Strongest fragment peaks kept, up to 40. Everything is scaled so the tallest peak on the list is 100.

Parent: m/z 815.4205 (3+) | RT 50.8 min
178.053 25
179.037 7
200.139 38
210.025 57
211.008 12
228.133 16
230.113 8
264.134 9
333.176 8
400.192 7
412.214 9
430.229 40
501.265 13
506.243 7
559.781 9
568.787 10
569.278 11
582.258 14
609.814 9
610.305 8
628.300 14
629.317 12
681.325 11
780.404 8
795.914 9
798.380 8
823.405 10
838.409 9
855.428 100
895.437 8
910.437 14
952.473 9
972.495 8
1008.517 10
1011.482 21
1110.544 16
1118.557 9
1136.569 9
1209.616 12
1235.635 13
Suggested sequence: NILDRQDPPSVVVTSH[+57.0215]QAPGEK (good)
Mods: carbamidomethylation on H16
Chemical formula: C104H170N32O36
Monoisotopic mass: 2443.2456 Da
Precursor error: -2.4 ppm
Cleavages seen: 13 of 21
Protein match: Zinc-alpha-2-glycoprotein (AZGP1, P25311)
Protein's organism: Homo sapiens
Stretches of unproven order: N1-I2, L3-D7, P9-S10, G20-K22
Fragment matches: 855.428 [b7], 430.229 [y4], 200.139 [a2], 1011.482 [y9], 228.133 [b2], 1110.544 [y10], 910.437 [y8], 501.265 [y5], 1235.635 [b11], 629.317 [y6], 1209.616 [y11], 823.405 [y7], 568.787 [b10 2+], 559.781 [b10-H2O 2+], 838.409 [b7-NH3], 1136.569 [b10], 952.473 [b8], 609.814 [b11-NH3 2+], 1118.557 [b10-H2O], 412.214 [y4-H2O], 972.495 [b17 2+], 333.176 [y3], 400.192 [internal DRQ], 506.243 [y9 2+]

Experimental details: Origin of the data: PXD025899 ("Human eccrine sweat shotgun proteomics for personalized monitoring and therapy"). Organism: Homo sapiens. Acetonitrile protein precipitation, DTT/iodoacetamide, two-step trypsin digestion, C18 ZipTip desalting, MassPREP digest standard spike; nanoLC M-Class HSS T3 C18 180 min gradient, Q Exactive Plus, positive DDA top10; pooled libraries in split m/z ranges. The sample: run type: pooled QC. Enzymatic digestion was performed using trypsin. Measured on Q Exactive Plus (HCD).